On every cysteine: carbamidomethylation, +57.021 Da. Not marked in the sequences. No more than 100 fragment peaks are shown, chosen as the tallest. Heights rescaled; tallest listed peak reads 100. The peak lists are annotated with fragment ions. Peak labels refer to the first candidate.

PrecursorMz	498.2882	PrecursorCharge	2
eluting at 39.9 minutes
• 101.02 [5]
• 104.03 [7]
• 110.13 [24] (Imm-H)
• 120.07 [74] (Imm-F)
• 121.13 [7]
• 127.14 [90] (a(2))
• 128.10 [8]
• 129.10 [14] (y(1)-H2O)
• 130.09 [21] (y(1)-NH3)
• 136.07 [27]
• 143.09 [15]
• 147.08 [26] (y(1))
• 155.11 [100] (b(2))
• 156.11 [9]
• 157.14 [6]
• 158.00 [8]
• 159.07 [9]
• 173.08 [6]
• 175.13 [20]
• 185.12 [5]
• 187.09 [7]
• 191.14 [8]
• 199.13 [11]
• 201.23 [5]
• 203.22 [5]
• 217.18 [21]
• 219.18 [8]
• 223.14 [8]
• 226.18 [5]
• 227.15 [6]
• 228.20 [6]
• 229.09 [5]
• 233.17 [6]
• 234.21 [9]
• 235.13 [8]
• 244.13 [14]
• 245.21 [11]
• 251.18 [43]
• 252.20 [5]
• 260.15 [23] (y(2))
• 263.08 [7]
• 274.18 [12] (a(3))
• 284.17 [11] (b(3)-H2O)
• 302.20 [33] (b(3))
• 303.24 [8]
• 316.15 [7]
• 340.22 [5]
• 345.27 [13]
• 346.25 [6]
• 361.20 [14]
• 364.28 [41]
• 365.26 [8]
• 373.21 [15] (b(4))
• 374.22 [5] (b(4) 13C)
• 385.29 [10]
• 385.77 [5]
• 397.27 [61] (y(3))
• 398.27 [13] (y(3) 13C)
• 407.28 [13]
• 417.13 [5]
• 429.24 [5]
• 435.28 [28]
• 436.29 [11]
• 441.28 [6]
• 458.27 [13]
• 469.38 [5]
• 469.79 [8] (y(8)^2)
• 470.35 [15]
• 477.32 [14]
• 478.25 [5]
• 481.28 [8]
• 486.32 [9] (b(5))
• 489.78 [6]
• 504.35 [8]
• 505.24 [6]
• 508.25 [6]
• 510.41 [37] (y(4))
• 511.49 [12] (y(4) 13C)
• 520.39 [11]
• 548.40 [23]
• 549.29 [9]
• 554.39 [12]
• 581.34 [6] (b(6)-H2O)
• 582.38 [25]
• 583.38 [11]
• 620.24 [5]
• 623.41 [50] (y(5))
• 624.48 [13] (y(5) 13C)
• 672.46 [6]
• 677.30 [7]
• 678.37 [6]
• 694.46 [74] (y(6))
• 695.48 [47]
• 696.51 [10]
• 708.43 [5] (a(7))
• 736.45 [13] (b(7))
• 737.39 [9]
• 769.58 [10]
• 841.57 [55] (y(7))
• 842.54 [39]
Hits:
1. GPFALLHIQ (99%)
Modifications: none
Theoretical neutral mass: 994.5600 Da
Intensity explained: 49%
Backbone bonds with an ion: 8 of 8
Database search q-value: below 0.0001
Taxon: Nitrosopumilus maritimus
Measured neutral mass: 994.562 Da

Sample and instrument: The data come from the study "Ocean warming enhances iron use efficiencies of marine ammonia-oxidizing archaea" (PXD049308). The sample derives from Nitrosopumilus maritimus SCM1. Recorded for this sample: strain: SCM1; material: whole cells; medium: trace metal clean medium with 1 mM ammonia. Proteins were digested with trypsin. The mass spectrometer was Orbitrap Fusion. MS2 resolution: low (0.5 m/z tolerance).